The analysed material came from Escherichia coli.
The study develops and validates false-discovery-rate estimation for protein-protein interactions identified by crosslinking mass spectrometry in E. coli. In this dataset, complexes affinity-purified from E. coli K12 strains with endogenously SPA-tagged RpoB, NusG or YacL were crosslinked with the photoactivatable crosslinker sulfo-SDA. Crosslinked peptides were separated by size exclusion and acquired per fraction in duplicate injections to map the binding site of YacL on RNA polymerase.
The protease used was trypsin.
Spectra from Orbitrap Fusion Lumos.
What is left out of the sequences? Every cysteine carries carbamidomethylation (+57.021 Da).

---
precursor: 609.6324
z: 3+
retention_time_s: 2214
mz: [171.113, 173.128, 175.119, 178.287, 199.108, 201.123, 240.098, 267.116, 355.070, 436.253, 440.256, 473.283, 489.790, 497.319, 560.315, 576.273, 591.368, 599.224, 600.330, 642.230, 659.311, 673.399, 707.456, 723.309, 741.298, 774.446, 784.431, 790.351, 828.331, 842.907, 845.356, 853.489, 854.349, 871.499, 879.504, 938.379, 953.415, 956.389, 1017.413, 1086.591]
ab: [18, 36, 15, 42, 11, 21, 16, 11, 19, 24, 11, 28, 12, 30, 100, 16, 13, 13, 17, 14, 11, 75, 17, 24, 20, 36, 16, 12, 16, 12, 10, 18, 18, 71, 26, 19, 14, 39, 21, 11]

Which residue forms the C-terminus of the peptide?
Arginine, R.

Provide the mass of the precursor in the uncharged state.
It comes to 1825.875 Da, via (m/z − 1.00728) × 3.

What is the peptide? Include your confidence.
AADSCHVSQPTLSGQIR (prob. 0.99)

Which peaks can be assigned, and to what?
175.119 is y1 | 473.283 is y4 | 560.315 is y5 | 673.399 is y6 | 774.446 is y7 | 871.499 is y8 | 436.253 is y8++ | 1086.591 is y10 | 842.907 is y15++ | 642.230 is b6 | 741.298 is b7 | 828.331 is b8 | 956.389 is b9 | 853.489 is y8-H2O | 240.098 is b3-H2O | 938.379 is b9-H2O | 171.113 is int PT-CO | 173.128 is int LS-CO | 199.108 is int PT | 201.123 is int LS